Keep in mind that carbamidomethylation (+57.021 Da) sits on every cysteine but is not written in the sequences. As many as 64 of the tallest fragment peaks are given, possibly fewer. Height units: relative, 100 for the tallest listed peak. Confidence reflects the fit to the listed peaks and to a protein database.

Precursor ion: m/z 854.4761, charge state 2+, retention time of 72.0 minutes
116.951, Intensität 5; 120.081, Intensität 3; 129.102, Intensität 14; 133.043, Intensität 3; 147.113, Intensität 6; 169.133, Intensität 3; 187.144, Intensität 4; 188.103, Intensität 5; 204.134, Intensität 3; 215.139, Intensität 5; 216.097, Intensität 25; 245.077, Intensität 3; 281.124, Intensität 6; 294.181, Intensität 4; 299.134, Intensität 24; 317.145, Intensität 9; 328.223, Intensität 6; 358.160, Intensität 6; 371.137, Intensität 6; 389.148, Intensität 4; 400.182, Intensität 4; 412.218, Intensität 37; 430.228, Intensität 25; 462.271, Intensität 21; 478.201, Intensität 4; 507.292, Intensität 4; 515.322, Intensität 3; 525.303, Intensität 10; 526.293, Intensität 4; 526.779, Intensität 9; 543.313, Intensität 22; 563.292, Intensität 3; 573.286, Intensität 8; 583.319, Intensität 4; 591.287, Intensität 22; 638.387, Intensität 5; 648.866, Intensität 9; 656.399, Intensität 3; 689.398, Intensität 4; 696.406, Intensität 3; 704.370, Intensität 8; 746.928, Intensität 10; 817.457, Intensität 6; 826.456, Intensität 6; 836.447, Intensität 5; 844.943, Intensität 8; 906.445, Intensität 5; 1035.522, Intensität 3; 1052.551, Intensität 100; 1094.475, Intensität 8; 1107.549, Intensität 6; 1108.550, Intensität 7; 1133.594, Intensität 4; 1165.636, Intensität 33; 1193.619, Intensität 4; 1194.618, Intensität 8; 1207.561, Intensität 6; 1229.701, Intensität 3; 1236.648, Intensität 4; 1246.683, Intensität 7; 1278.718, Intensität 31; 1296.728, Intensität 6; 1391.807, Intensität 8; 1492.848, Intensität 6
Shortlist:
1. NTTIIIPEHNIPAFK 0.99
Calculated monoisotopic mass: 1706.9356 Da
Measured neutral mass: 1706.938 Da
Explained peaks: 120.081 immonium F, 129.102 y1-H2O, 147.113 y1, 187.144 int TI-CO, 188.103 a2, 215.139 int TI, 216.097 b2, 294.181 y2, 299.134 b3-H2O, 317.145 b3, 328.223 int TII, 412.218 b4-H2O, 430.228 b4, 462.271 y4, 478.201 int PEHN, 515.322 a5, 525.303 b5-H2O, 526.779 y9++, 543.313 b5, 583.319 y10++, 591.287 int PEHNI, 638.387 b6-H2O, 656.399 b6, 689.398 y6, 696.406 y12++, 746.928 y13++, 826.456 y7, 1035.522 y9-NH3, 1052.551 y9, 1133.594 b10, 1165.636 y10, 1246.683 b11, 1278.718 y11, 1391.807 y12, 1492.848 y13

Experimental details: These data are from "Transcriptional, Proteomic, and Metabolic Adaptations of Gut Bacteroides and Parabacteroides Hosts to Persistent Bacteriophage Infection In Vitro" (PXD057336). Proteins were subjected to digestion with trypsin. MS2 spectra: HCD, acquired on Orbitrap Exploris 480.